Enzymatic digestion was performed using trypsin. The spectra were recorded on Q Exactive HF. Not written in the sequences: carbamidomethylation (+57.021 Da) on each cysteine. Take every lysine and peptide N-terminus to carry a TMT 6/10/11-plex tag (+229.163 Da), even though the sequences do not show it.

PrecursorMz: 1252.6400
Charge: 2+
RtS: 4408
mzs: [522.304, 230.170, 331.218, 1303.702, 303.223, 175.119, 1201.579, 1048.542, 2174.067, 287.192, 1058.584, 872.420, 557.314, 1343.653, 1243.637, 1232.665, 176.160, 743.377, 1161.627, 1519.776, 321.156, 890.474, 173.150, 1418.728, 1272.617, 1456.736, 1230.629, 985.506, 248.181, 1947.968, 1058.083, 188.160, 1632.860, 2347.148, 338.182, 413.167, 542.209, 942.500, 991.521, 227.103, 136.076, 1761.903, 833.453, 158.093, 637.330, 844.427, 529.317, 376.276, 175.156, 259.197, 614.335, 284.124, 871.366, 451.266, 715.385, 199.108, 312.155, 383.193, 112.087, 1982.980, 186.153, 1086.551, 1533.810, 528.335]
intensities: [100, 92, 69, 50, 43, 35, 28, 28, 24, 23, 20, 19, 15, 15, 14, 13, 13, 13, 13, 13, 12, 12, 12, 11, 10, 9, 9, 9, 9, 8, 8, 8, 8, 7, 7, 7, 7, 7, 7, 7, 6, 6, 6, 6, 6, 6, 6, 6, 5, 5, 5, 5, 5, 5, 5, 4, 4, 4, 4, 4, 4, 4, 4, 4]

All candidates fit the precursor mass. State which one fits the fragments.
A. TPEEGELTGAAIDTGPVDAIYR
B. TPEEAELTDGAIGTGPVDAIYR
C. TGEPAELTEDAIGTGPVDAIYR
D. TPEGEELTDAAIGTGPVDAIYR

Choice D, TPEGEELTDAAIGTGPVDAIYR.

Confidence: firm
Peak labels:
  112.09 imm R-17
  136.08 imm Y
  158.09 y(1)-17
  175.12 y(1)
  199.11 int. PE-28
  227.10 int. PE
  230.17 cleaved tag
  284.12 int. PEG
  303.22 a(1)
  312.16 int. PVD
  321.16 y(2)-17
  331.22 b(1)
  338.18 y(2)
  383.19 int. PVDA
  413.17 int. PEGE
  451.27 y(3)
  522.30 y(4)
  529.32 a(3)
  542.21 int. PEGEE
  557.31 b(3)
  614.34 b(4)
  637.33 y(5)
  715.39 a(5)
  743.38 b(5)
  833.45 y(7)
  844.43 a(6)
  872.42 b(6)
  890.47 y(8)
  985.51 b(7)
  991.52 y(9)
  1048.54 y(10)
  1086.55 b(8)
  1161.63 y(11)
  1201.58 b(9)
  1232.67 y(12)
  1243.64 precursor-18(2+)
  1272.62 b(10)
  1303.70 y(13)
  1343.65 b(11)
  1418.73 y(14)
  1456.74 b(12)
  1519.78 y(15)
  1632.86 y(16)
  1761.90 y(17)
  1947.97 y(19)
  1982.98 b(18)
  2174.07 y(21)